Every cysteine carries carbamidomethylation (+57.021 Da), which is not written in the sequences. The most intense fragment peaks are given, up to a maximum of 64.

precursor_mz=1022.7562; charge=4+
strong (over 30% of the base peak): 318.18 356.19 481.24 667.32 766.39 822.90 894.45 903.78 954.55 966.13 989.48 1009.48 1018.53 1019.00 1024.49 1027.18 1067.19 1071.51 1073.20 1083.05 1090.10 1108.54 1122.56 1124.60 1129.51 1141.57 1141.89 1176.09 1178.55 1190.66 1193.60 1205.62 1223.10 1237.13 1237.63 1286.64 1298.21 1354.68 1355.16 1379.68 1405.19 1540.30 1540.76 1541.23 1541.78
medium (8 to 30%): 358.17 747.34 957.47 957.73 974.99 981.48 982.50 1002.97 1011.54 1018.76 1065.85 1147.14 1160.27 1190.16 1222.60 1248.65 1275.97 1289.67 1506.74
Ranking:
1. YVEGYFLHPTGLELLVDHGSTDAGHWAVEQVWYNGK, 0.90
Modified residues: none
Formula: C190H267N47O55
Mass error: +10.2 ppm
Explained intensity: 40%
Measured neutral mass: 4086.996 Da
Annotation:
y3+ 318.18
y4+ 481.24
y5+ 667.32
y6+ 766.39
y14++ 822.90
y7+ 894.45
b25+++ 903.78
b27+++ 989.48
y18++ 1002.97
b8+ 1009.48
y28+++ 1027.18
y19++ 1071.51
y9+ 1122.56
y21++ 1178.55
y10+ 1193.60
b22++ 1222.60
b22++ M+1 1223.10
y34+++ 1275.97
b24++ 1286.64
b25++ 1355.16
y11+ 1379.68
b13+ 1506.74

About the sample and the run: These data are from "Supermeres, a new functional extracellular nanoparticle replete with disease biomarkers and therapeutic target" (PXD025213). organism=Homo sapiens. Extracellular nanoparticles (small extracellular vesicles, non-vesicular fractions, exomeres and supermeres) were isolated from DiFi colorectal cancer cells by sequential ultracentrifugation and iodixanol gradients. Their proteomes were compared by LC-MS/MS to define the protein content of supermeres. The digest was prepared with trypsin. The instrument was Q Exactive Plus, and the fragmentation method was HCD.